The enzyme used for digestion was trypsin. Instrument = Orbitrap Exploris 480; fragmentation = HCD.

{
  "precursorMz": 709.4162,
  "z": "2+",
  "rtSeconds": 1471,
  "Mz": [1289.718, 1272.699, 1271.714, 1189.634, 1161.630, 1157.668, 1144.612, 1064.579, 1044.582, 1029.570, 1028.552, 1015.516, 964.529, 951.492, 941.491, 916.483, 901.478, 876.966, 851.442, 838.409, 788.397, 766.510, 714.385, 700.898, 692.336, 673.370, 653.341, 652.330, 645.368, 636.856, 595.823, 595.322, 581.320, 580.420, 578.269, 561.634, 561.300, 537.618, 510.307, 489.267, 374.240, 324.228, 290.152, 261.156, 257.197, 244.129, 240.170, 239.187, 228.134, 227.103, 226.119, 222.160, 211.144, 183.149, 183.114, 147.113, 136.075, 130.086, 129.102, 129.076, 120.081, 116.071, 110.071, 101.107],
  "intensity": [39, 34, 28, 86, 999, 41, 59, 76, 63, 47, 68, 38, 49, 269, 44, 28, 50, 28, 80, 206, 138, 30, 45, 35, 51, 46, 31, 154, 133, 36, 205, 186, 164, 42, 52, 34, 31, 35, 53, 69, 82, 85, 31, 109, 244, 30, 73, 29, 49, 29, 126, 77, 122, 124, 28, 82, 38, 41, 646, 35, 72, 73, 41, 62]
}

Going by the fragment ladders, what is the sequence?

Precursor m/z 709.4162, charge 2+, neutral mass 1416.818 Da.

Take water plus a proton (19.018) as the start and read the y series from the C-terminus:
y1 147.113: +128.095 = K
y2 261.156: +114.043 = N
y3 374.240: +113.084 = L/I
y4 489.267: +115.027 = D
y5 652.330: +163.063 = Y
y6 838.409: +186.079 = W
y7 951.492: +113.083 = L/I
y8 1064.579: +113.087 = L/I
y9 1161.630: +97.051 = P
y10 1289.718: +128.088 = K
Step from the last y ion to MH+: 128.11 = K

From the N-terminus, the b series, with one proton (1.007) as its origin:
b2 257.197: +256.190 = possibly K + K
b(n) 580.420: +323.223 = a stretch that the mass alone does not identify
b(n) 1044.582: +464.162 = a stretch that the mass alone does not identify
b(n) 1157.668: +113.086 = L/I
b(n) 1271.714: +114.046 = N
Delta (MH+ - H2O - last b): 128.10 = K

The match is KKPILWYDINK (calculated mass 1416.813 Da). These steps cannot tell L from I.

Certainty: 99%
Fragment annotation: y1 (147.113); y2 (261.156); y3 (374.240); y4 (489.267); y5 (652.330); y6 (838.409); y7 (951.492); y8 (1064.579); y9 (1161.630); y9++ (581.320); y10 (1289.718); y10++ (645.368); b2 (257.197); b5 (580.420); b8 (1044.582); b9 (1157.668); b10 (1271.714); y1-H2O (129.102); y1-NH3 (130.086); y2-NH3 (244.129); y9-NH3 (1144.612); y10-NH3 (1272.699); y10-NH3++ (636.856); b2-H2O (239.187); b2-NH3 (240.170); a1 (101.107); p-NH3++ (700.898); internal PI-CO (183.149); internal PI (211.144); internal PIL (324.228); internal PILW (510.307); internal PILWY (673.370); internal PILWYD (788.397); imm. Y (136.075)
Further peaks fit a co-eluting peptide: LNPQIHLQYYK (2+), giving b2 (228.134); y5 (714.385); y6 (851.442); y7 (964.529); y9 (1189.634)